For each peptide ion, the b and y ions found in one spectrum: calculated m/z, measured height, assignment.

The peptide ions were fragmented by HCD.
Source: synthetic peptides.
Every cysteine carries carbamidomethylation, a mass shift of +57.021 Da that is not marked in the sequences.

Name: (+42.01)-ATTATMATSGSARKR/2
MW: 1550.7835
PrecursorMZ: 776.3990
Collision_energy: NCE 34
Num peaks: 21
175.119 100 y(1)
215.103 17 b(2)
303.214 18 y(2)
316.150 22 b(3)
387.187 35 b(4)
431.746 10 y(8)^2
467.265 7 y(9)^2
488.235 41 b(5)
532.785 11 y(10)^2
583.309 9 y(11)^2
618.828 8 y(12)^2
669.351 19 y(13)^2
674.406 8 y(6)
690.313 10 b(7)
719.875 20 y(14)^2
862.485 23 y(8)
933.522 25 y(9)
1064.563 19 y(10)
1165.611 16 y(11)
1236.648 8 y(12)
1377.679 49 b(14)

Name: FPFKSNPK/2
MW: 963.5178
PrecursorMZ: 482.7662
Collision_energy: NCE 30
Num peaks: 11
147.113 10 y(1)
244.166 23 y(2)
245.128 17 b(2)
358.208 2 y(3)
360.706 6 y(6)^2
392.197 2 b(3)
409.232 100 y(7)^2
445.241 17 y(4)
573.336 25 y(5)
720.404 46 y(6)
817.457 21 y(7)

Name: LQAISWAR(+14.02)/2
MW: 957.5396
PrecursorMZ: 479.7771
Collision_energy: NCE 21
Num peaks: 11
189.135 3 y(1)
242.150 60 b(2)
260.172 3 y(2)
313.187 22 b(3)
423.235 10 y(7)^2
426.271 6 b(4)
446.251 5 y(3)
533.283 28 y(4)
646.367 24 y(5)
717.404 100 y(6)
845.463 3 y(7)

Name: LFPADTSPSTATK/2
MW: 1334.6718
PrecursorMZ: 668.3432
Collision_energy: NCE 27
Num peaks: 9
261.160 5 b(2)
538.267 100 y(11)^2
604.330 6 y(6)
611.801 5 y(12)^2
691.362 3 y(7)
792.410 4 y(8)
907.437 10 y(9)
978.474 7 y(10)
1075.527 19 y(11)